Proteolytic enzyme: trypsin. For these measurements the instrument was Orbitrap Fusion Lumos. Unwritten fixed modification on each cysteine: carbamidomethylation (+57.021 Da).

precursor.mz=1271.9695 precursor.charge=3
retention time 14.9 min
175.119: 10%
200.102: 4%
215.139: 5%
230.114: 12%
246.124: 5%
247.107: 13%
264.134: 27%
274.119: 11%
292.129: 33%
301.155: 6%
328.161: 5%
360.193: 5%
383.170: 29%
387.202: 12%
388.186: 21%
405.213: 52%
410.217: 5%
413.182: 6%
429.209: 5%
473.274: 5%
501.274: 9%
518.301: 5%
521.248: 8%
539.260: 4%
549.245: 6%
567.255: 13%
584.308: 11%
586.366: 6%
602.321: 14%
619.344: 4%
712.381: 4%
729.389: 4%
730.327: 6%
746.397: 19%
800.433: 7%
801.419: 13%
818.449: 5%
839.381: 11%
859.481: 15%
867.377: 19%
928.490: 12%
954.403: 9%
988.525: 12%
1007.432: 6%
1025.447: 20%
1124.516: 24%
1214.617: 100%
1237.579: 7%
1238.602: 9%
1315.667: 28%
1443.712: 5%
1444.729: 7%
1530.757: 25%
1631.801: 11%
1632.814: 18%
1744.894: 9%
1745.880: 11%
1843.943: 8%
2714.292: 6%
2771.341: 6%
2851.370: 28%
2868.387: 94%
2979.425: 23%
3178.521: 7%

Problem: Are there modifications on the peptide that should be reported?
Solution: No modification to report.

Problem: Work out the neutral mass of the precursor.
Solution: In daltons, 3812.887, from (m/z − 1.00728) × 3.

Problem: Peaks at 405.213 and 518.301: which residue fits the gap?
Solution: Gap 113.088: leucine or isoleucine (L/I), residue mass 113.084.

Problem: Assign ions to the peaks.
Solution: {"175.119": "y1", "586.366": "y5", "746.397": "y6", "859.481": "y7", "988.525": "y8", "1214.617": "y10", "1315.667": "y11", "1443.712": "y12", "1530.757": "y13", "1631.801": "y14", "1744.894": "y15", "1843.943": "y16", "2771.341": "y24", "2868.387": "y25", "292.129": "b2", "405.213": "b3", "518.301": "b4", "619.344": "b5", "2851.370": "y25-17", "2979.425": "y26-17", "3178.521": "y28-17", "274.119": "b2-18", "387.202": "b3-18", "388.186": "b3-17", "501.274": "b4-17", "602.321": "b5-17", "729.389": "b6-18", "800.433": "b7-18", "801.419": "b7-17", "928.490": "b8-18", "264.134": "a2", "200.102": "internal QA", "215.139": "internal LT", "230.114": "internal TQ", "328.161": "internal QAQ", "413.182": "internal PWE", "429.209": "internal TQAQ", "567.255": "internal PGPWE", "1632.814": "y14+i"}

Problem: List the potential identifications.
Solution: QYLLTQAQPGPWEYHSAVLTSQTPEEICANIIR, firm, 99%